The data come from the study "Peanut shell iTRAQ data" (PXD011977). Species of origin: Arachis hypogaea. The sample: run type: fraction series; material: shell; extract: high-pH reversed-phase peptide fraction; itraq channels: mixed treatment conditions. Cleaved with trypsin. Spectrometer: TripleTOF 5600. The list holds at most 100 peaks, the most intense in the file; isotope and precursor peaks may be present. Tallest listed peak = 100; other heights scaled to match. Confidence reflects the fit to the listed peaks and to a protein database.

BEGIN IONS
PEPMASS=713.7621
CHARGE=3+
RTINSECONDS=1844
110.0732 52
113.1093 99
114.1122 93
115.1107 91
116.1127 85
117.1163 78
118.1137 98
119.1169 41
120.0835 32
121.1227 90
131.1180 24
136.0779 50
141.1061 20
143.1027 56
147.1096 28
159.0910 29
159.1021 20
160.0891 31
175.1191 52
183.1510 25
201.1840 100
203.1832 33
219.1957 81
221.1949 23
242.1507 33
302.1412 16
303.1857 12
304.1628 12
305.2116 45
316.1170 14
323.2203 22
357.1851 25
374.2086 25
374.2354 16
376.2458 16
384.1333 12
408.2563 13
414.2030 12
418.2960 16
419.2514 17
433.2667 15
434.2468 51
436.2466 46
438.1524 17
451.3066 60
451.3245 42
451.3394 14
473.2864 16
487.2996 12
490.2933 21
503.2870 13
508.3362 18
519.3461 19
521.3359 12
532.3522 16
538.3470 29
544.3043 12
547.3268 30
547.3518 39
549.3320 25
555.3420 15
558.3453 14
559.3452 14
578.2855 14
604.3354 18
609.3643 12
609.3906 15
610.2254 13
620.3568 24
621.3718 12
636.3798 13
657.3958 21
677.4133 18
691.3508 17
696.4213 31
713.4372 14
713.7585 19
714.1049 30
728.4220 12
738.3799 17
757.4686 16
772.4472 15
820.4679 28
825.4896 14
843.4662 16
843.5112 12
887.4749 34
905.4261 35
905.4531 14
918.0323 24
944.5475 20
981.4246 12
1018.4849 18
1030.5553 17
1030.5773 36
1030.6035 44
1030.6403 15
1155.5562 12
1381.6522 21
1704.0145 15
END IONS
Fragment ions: 175.1191 [y1], 374.2086 [y3], 487.2996 [y4], 558.3453 [y5], 657.3958 [y6], 820.4679 [y7], 1030.6035 [y9], 1704.0145 [y13], 436.2466 [b1], 549.3320 [b2], 620.3568 [b3], 555.3420 [b5^2], 357.1851 [y3-NH3], 408.2563 [a1], 521.3359 [a2], 713.7585 [precursor^3], 136.0779 [imm(Y)], 305.2116 [whole tag], 113.1093 [reporter], 114.1122 [reporter], 115.1107 [reporter], 116.1127 [reporter], 117.1163 [reporter], 118.1137 [reporter], 119.1169 [reporter], 121.1227 [reporter]
Peptide: [iTRAQ8plex]-MIAGK[iTRAQ8plex]PLYVALAQR
Confidence in the match: 0.99
Molecular formula: C84[13C]14H167N25[15N]2O23S; Calculated monoisotopic mass: 2138.2859 Da; Precursor mass error: -10.0 ppm; Backbone bonds with an ion: 10 of 13